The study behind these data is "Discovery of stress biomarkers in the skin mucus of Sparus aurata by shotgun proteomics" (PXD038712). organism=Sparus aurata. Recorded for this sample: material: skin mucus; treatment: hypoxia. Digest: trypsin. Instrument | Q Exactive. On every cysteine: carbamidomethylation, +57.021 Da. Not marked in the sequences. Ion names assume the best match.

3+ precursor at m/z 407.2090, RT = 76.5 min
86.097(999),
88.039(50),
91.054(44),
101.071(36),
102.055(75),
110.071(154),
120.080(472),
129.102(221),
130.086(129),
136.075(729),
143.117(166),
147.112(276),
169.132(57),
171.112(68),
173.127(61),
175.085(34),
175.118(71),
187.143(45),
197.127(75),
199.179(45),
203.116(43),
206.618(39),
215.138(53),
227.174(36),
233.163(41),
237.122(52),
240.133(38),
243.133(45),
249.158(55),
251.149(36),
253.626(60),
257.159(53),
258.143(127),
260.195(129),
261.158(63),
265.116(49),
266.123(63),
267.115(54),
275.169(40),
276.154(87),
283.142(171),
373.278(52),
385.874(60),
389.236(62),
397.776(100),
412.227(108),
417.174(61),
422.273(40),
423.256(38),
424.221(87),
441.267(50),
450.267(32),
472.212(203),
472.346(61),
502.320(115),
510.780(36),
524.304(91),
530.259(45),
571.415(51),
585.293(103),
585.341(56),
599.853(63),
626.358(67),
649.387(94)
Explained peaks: 86.097 is immonium L/I, 120.080 is immonium F, 147.112 is y1, 129.102 is y1-H2O, 110.071 is immonium H, 130.086 is y1-NH3, 258.143 is y2-NH3, 412.227 is y3, 102.055 is immonium E, 626.358 is y5, 417.174 is b4-CH4SO, 385.874 is precursor-CH4SO^3, 267.115 is a2, 257.159 is y2-H2O, 530.259 is b5-CH4SO, 275.169 is y2, 206.618 is y3^2, 101.071 is immonium Q
Best match: M[Oxidation]FEGLTLHQK - fairly confident
Elemental formula: C54H86N14O16S
Theoretical neutral mass: 1218.6067 Da
Share of listed intensity explained: 44%
Bond coverage: 4 of 9
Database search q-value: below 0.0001
Organism: Sparus aurata
Observed mass: 1218.605 Da